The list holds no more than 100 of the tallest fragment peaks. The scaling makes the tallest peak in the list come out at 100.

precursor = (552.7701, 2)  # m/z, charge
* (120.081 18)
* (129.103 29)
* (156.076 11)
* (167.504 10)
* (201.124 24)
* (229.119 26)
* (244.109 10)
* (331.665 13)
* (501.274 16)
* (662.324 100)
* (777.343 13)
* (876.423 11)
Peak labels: a2 201.12 | b2 229.12 | y5 2+ 331.67 | y5 662.32 | y6 777.34 | y7 876.42
Interpretation: DIVDVC[+57.0215]LDR
Assignment confidence: fairly confident, 90%
PTMs: carbamidomethylation on C6 | Chemical formula: C45H77N13O17S | Monoisotopic mass: 1103.5281 Da | Matched intensity: 66% | Bonds covered: 3 of 8 | Neutral mass: 1103.526 Da | Residues the ladder does not order: D1-I2, V5-R9

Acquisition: Experimental condition: organism: Plasmodium falciparum. Digestion: trypsin. The spectra were recorded with HCD fragmentation.